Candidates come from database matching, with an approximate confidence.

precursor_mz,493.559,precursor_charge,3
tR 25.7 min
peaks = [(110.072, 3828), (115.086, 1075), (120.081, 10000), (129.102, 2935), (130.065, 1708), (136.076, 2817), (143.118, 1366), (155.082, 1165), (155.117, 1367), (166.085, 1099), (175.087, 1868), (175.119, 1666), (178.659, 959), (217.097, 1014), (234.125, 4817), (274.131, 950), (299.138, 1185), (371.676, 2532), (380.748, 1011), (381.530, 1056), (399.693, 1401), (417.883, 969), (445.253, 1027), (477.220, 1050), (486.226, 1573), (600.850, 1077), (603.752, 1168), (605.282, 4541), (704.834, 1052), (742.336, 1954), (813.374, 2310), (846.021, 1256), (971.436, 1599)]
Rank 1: NFVM(ox)SAAHC(cam)VNGR
Probability correct: 0.99
Formula: C60H95N21O19S2
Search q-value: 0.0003
Measured neutral mass: 1477.655 Da
Ion assignments: imm(H) at 110.07, imm(F) at 120.08, y1 at 175.12, a2 at 234.13, y6++ at 371.68, y4 at 445.25, y9-H2O++ at 477.22, y9++ at 486.23, y5 at 605.28, y6 at 742.34, y7 at 813.37, y9 at 971.44

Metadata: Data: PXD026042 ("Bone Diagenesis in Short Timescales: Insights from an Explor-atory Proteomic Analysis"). This sample is of Rattus rattus origin. Bone decalcified in 10% formic acid; the insoluble pellet was extracted with guanidine hydrochloride, buffer-exchanged, reduced, alkylated, trypsin-digested and C18-desalted; nanoLC-MS/MS on a Q Exactive Plus with a top-10 DDA method. Sample details: material: limb bone; extract: acid-insoluble guanidine hydrochloride extract. Enzymatic digestion was performed using trypsin.